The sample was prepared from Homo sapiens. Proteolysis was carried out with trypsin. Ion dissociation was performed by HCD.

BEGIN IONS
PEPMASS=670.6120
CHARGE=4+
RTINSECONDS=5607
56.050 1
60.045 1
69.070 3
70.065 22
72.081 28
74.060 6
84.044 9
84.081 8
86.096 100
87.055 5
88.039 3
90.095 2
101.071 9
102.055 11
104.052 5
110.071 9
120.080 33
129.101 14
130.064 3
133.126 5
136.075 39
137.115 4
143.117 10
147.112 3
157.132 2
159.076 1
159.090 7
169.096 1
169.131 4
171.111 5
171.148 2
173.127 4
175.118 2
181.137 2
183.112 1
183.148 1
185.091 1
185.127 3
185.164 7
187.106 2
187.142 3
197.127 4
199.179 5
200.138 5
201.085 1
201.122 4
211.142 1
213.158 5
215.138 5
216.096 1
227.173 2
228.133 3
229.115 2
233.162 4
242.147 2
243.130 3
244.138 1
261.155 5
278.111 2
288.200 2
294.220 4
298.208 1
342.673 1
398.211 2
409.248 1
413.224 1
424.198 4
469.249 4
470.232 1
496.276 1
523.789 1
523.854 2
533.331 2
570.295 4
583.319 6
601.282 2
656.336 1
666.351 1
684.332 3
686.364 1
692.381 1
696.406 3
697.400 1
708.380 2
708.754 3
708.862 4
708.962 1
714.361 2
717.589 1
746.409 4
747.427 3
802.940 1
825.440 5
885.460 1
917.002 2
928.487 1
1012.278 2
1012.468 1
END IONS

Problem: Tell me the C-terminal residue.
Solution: K = lysine.

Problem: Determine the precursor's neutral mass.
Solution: The value is 2678.419 Da, the product of (m/z − 1.00728) and 4.

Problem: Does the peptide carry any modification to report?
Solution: No reportable modification.

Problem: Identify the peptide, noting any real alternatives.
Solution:
  SRPELLEYYIKVILDYNTAHNK [0.99]

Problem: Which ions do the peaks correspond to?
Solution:
y1 147.112
y1^2+ 74.060
y2 261.155
y3 398.211
y4 469.249
y5 570.295
y6 684.332
y6^2+ 342.673
y7^2+ 424.198
y12^2+ 708.380
b2 244.138
b4 470.232
b5 583.319
b6 696.406
b7 825.440
b7^2+ 413.224
b12^2+ 746.409
b15^2+ 917.002
y1-H2O 129.101
a1 60.045
p-NH3^4+ 666.351
int. VI-CO 185.164
int. LL-CO 199.179
int. LD-CO 201.122
int. VI 213.158
int. EL-CO 215.138
int. NT 216.096
int. LL 227.173
int. LD 229.115
int. EL 243.130
int. YN 278.111
imm P 70.065
imm V 72.081
imm E-H2O 84.044
imm K-NH3 84.081
imm L/I 86.096
imm N 87.055
imm D 88.039
imm E 102.055
imm H 110.071
imm Y 136.075

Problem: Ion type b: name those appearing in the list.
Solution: b2, b4, b5, b6, b7, b12 and b15.